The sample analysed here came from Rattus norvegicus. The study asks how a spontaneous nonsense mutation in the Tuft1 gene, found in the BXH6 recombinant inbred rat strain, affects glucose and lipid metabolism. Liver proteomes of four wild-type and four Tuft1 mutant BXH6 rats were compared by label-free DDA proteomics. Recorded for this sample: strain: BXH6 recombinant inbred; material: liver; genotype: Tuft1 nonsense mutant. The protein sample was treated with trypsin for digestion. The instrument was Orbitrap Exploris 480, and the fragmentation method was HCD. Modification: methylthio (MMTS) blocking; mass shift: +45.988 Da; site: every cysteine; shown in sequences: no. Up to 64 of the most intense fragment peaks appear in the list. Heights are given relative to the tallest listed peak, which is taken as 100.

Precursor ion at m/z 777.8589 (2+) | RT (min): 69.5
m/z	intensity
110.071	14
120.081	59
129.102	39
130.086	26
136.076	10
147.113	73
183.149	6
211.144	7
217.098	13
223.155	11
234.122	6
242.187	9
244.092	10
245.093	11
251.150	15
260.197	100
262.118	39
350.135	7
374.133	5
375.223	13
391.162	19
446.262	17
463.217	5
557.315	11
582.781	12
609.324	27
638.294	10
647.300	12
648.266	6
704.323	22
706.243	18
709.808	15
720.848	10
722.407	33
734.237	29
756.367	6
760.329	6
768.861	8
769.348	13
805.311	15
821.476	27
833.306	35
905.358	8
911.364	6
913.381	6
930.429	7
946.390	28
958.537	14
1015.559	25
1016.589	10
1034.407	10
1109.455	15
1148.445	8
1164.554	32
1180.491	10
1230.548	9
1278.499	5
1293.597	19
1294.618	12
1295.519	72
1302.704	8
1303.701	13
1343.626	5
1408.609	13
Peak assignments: {"110.07": "Imm-H", "120.08": "Imm-F", "129.10": "y1-H2O", "130.09": "y1-NH3", "136.08": "Imm-Y", "147.11": "y1", "234.12": "a2", "242.19": "y2-H2O", "244.09": "internal NE", "245.09": "b2-NH3", "260.20": "y2", "262.12": "b2", "350.14": "internal YAD", "374.13": "b3-NH3", "375.22": "y3", "391.16": "b3", "446.26": "y4", "463.22": "internal LYAD", "582.78": "y10^2", "609.32": "y5", "638.29": "y11-H2O^2", "647.30": "y11^2", "648.27": "b11^2", "704.32": "y12^2", "706.24": "a6", "722.41": "y6", "734.24": "b6", "769.35": "p-NH3^2", "805.31": "a7", "821.48": "y7", "833.31": "b7", "946.39": "b8", "958.54": "y8", "1015.56": "y9", "1109.46": "b9", "1164.55": "y10", "1180.49": "b10", "1278.50": "b11-NH3", "1293.60": "y11", "1295.52": "b11", "1408.61": "b12"}
Sequence: FNECGHVLYADIK (prob. 0.99)
Elemental formula: C69H103N17O20S2
Monoisotopic mass: 1553.7007 Da
Precursor error: +1.7 ppm
Explained intensity: 82%
Backbone bonds with an ion: 12 of 12
Order not shown by the fragments: none